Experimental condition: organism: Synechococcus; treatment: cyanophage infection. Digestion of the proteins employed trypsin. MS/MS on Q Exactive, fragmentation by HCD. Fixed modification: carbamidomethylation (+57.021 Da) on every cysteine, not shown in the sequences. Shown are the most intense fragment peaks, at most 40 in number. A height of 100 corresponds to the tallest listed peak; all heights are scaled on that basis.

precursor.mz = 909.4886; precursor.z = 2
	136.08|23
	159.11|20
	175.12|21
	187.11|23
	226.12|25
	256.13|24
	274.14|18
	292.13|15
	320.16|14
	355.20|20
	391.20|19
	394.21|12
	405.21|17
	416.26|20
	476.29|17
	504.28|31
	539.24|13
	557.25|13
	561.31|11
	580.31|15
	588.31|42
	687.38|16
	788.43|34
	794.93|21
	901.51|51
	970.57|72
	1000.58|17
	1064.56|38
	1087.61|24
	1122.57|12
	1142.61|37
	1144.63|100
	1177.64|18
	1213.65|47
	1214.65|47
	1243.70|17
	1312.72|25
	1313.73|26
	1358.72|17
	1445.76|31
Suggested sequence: SVSVSN[Deamidated]VGSVLTVGDGIAR
Confidence: almost certain
Modified residues: deamidation on N6
Chemical formula: C76H132N22O29
Calculated monoisotopic mass: 1816.9531 Da
Matched intensity: 48%
Cleavages seen: 14 of 18
Measured neutral mass: 1816.963 Da
Order not shown by the fragments: S1-V2, G14-D15, G16-A18
Fragment annotation: y12 (1144.63); y9 (901.51); y6 (588.31); y8 (788.43); y15 (1445.76); b3-H2O (256.13); y11 (1087.61); b2 (187.11); y1 (175.12); b4-H2O (355.20); a2 (159.11); y4 (416.26); b3 (274.14); y13 (1243.70); y10 (1000.58); y14 (1358.72); y7 (687.38); b6-H2O (557.25)